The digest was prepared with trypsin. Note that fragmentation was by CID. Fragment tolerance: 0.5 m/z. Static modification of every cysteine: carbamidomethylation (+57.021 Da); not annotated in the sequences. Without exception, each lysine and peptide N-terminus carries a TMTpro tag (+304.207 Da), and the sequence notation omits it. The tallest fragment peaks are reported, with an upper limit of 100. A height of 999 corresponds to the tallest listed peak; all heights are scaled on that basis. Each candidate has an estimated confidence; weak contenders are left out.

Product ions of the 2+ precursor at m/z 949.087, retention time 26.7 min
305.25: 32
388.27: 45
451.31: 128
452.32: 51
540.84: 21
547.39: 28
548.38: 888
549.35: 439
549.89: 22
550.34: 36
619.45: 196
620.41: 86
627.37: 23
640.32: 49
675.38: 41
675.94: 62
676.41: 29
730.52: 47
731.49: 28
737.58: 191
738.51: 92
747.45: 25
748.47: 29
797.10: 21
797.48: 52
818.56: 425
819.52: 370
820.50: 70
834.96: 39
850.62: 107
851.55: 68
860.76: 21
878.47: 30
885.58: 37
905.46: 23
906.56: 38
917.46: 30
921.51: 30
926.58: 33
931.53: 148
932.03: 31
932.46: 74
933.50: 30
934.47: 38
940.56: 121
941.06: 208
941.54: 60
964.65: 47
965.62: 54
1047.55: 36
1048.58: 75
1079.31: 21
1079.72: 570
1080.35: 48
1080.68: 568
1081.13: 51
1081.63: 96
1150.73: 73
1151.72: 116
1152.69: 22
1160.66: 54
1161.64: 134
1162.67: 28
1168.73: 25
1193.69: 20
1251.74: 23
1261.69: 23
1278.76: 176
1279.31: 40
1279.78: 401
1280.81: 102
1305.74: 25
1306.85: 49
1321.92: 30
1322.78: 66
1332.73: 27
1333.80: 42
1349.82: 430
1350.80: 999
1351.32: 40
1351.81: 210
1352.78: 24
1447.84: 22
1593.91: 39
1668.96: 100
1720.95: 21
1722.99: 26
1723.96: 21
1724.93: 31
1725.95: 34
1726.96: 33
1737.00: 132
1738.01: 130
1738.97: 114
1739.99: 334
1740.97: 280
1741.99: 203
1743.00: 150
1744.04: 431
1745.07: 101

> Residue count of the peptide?
Residue count: 9.

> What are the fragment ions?
y2 at 548.38 | b4 at 1079.72 | b7 at 1349.82 | y5 at 818.56 | prec-17^2 at 941.06 | y3 at 619.45 | b1 at 737.58 | b6 at 1278.76 | y1 at 451.31 | b2 at 850.62 | b1 M+1 at 738.51 | y3 M+1 at 620.41 | b5 at 1150.73 | b2 M+1 at 851.55 | y8 at 1160.66 | y1 M+1 at 452.32 | b3 at 964.65 | y4-17 at 730.52 | y7 at 1047.55 | y4-17 M+1 at 731.49 | b7-17 at 1332.73 | y4 at 747.45 | b6-17 at 1261.69

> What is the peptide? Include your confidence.
1. KLNDAQAPK - high

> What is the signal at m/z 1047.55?
The annotation at m/z 1047.55 is y7, which stands for the last 7 residues (NDAQAPK), charge 1+.

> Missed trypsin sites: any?
Missed cleavages: 1; C-terminal to K1.

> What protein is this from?
Immunoglobulin G-binding protein A (spa, P38507, Staphylococcus aureus), residues 261 to 269.

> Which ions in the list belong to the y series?
y1, y2, y3, y4, y5, y7 and y8.